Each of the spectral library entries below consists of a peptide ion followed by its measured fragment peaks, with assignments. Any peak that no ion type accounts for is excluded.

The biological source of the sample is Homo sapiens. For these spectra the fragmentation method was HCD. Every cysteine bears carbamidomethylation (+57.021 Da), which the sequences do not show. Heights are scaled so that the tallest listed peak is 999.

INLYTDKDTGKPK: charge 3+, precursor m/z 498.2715
129.102 396 y1-H2O+
136.076 288 imm Y
147.113 86 y1+
200.139 430 a2+
211.108 203 b2-NH3+
226.155 243 y2-H2O+
228.134 777 b2+
244.165 783 y2+
249.160 213 internal-LY-CO
265.119 67 internal-YT
277.155 102 internal-LY
341.218 214 b3+
387.229 72 y7++
391.197 125 internal-NLY
429.283 75 y4+
444.744 89 y8++
486.260 141 y9-H2O++
495.267 489 y9++
530.335 282 y5+
567.792 198 y10-H2O++
576.799 704 y10++
624.339 192 y11-H2O++
633.340 813 y11++
645.357 290 y6+
681.359 146 y12-H2O++
681.850 473 y12-NH3++
690.362 999 y12++
773.452 142 y7+
888.478 170 y8+
971.519 51 y9-H2O+
989.526 398 y9+
1152.590 185 y10+
Confidence in the match: high

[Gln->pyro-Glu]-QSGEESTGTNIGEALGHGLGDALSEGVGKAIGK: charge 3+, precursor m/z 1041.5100
129.102 406 y1-H2O+
147.113 247 y1+
199.071 175 b2+
286.139 191 internal-LGD
298.103 383 internal-GEE-H2O
316.114 366 internal-GEE
385.134 575 b4+
388.254 191 y4+
514.173 338 b5+
573.370 189 y6+
684.251 212 b7-H2O+
729.463 238 y8+
945.537 326 y10+
1018.542 999 y22++
1075.081 218 y23++
1087.462 238 b11+
1129.650 168 y12+
1132.095 187 y24++
1182.630 196 y25++
1202.615 190 y26-NH3++
1211.150 410 y26++
1211.641 979 y26++ 13C
1261.662 404 y27++
1296.646 205 y28-NH3++
1305.176 345 y28++
1665.878 170 y18+
Confidence in the match: high

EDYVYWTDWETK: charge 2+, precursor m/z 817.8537
129.103 445 y1-H2O+
130.086 81 y1-NH3+
136.076 999 imm Y
147.113 139 y1+
159.092 183 imm W
217.082 72 a2+
227.067 111 b2-H2O+
235.144 142 internal-YV-CO
245.077 579 b2+
248.161 111 y2+
263.139 107 internal-YV
350.149 38 internal-YW
359.193 104 y3-H2O+
380.147 71 a3+
390.130 151 b3-H2O+
403.163 71 internal-WTD
408.141 494 b3+
479.212 76 a4+
489.198 85 b4-H2O+
507.212 68 b4+
563.286 209 y4+
678.311 116 y5+
779.357 401 y6+
947.424 72 y7-H2O+
965.436 660 y7+
1128.499 730 y8+
1227.564 161 y9+
1390.639 59 y10+
Confidence in the match: high

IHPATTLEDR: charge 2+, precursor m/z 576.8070
110.072 87 imm H
169.098 21 internal-PA
175.120 69 y1+
215.140 15 internal-TL
223.156 106 a2+
251.151 470 b2+
290.147 34 y2+
442.728 12 y8-H2O++
451.734 52 y8++
511.259 47 y9-H2O++
520.265 34 y9++
633.324 11 y5+
734.370 36 y6+
805.409 37 y7+
884.450 27 y8-H2O+
885.437 28 y8-NH3+
902.461 999 y8+
Confidence in the match: high

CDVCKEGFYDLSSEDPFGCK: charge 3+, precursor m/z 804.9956
102.054 73 imm E
120.080 500 imm F
129.101 625 y1-H2O+
130.085 87 y1-NH3+
133.042 406 a1+
136.074 789 imm Y
147.111 185 y1+
201.123 225 internal-LS
205.097 72 internal-GF
229.118 116 internal-DL
248.069 106 a2+
276.064 774 b2+
279.097 244 internal-YD
289.132 154 y2-H2O+
307.143 209 y2+
347.138 144 a3+
364.164 422 y3+
375.132 525 b3+
535.163 177 b4+
628.738 91 b10-H2O++
637.743 616 b10++
663.260 69 b5+
792.300 86 b6+
849.320 86 b7+
939.385 608 y8+
996.389 232 b8+
1026.417 999 y9+
1139.500 178 y10+
1254.528 180 y11+
1274.479 268 b10+
Confidence in the match: high